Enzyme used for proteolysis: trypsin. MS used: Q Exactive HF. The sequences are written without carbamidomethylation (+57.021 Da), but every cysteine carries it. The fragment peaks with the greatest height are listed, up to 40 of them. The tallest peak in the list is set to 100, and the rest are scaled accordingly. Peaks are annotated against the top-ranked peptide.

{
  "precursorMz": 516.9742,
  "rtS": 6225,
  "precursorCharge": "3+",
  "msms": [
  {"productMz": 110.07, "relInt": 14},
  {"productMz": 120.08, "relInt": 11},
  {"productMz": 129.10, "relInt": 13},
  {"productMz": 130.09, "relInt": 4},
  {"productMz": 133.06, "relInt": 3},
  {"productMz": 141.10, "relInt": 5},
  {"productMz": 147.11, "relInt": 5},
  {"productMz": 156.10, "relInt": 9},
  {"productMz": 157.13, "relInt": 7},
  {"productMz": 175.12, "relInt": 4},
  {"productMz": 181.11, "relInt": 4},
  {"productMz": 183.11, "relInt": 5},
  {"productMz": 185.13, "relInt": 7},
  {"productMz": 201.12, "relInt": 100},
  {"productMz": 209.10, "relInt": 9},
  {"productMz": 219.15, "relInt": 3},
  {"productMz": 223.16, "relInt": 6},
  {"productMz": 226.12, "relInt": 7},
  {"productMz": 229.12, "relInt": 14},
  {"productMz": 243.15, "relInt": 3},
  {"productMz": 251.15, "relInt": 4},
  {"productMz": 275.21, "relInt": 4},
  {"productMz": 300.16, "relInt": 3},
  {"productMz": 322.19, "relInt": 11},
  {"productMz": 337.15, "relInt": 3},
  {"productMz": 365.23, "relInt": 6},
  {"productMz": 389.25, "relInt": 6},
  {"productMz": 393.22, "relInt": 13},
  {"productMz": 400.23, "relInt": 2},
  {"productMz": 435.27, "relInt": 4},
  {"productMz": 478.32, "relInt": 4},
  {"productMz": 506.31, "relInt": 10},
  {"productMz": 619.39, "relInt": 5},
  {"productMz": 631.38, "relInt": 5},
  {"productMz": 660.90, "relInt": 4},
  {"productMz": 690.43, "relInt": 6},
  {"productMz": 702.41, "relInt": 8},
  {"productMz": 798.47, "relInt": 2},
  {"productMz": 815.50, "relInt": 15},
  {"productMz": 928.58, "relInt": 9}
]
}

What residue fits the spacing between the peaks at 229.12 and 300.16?
The step is 71.04; alanine (A) has residue mass 71.04 and matches it.

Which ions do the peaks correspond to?
147.11 y1 +K, 275.21 y2 +K, 389.25 y3 +N, 631.38 y5 +LE, 702.41 y6 +A, 815.50 y7 +L, 928.58 y8 +I, 660.90 y12++, 229.12 b2 +DI, 300.16 b3 +A, 129.10 y1-H2O, 130.09 y1-NH3, 798.47 y7-NH3, 201.12 a2, 157.13 internal-IA-CO, 181.11 internal-AH-CO, 185.13 internal-IA, 209.10 internal-AH, 223.16 internal-HI-CO, 251.15 internal-HI, 322.19 internal-LAH, 393.22 internal-ALAH, 435.27 internal-LAHI, 110.07 imm. H

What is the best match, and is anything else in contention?
#1 DIALAHILALENKK, 99%

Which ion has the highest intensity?
At m/z 201.12 the ion is a2, which denotes the first 2 residues (DI), charge 1+, minus CO.

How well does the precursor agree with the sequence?
Error in ppm: -1.8 (calculated m/z 516.9751).

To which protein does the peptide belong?
NAD-dependent epimerase/dehydratase domain-containing protein (LOC100806281, A0A0R4J4L1), residues 228 to 241; the same sequence is also encoded elsewhere (other genes: 4).